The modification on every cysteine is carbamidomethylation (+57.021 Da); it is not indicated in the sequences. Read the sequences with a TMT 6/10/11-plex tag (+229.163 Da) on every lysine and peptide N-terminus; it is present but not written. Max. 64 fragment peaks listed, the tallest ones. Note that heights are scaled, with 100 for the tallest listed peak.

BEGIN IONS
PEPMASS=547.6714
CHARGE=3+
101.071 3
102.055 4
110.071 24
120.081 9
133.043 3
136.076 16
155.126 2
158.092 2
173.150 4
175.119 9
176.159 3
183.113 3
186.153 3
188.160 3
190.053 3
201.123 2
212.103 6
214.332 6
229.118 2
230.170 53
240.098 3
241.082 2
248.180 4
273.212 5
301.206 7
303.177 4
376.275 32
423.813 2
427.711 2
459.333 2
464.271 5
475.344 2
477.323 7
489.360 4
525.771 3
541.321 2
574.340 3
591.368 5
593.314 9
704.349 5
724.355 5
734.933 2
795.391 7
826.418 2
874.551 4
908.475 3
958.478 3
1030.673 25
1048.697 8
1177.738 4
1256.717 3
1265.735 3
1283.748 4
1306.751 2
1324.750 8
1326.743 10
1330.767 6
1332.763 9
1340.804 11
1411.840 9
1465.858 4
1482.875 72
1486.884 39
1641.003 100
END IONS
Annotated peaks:
376.28 → y1
423.81 → y3²⁺
459.33 → y4²⁺
1048.70 → y5
1177.74 → y6
1340.80 → y7
301.21 → b1
464.27 → b2
593.31 → b3
724.36 → b4
795.39 → b5
908.48 → b6
1265.74 → b7
273.21 → a1
1641.00 → precursor
102.06 → imm. E
136.08 → imm. Y
230.17 → tag ion
Candidate peptides: {"AYEMALKK": "almost certain, 99%"}
Molecular formula: C67[13C]12H132N13[15N]3O18S; Calculated monoisotopic mass: 1639.9940 Da; Backbone bonds with an ion: 7 of 7; Protein: Glycolipid transfer protein (GLTP, Q9NZD2); Location: 131-138

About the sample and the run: Material from Homo sapiens was analysed. Conditions of this sample: material: esophageal biopsy; multiplexed: Barrett's esophagus, paired adjacent normal and non-Barrett's control biopsies. The digesting enzyme was trypsin. The spectra were recorded on Q Exactive HF-X. Fragments with a clear isotope pattern were recalculated as singly charged ions.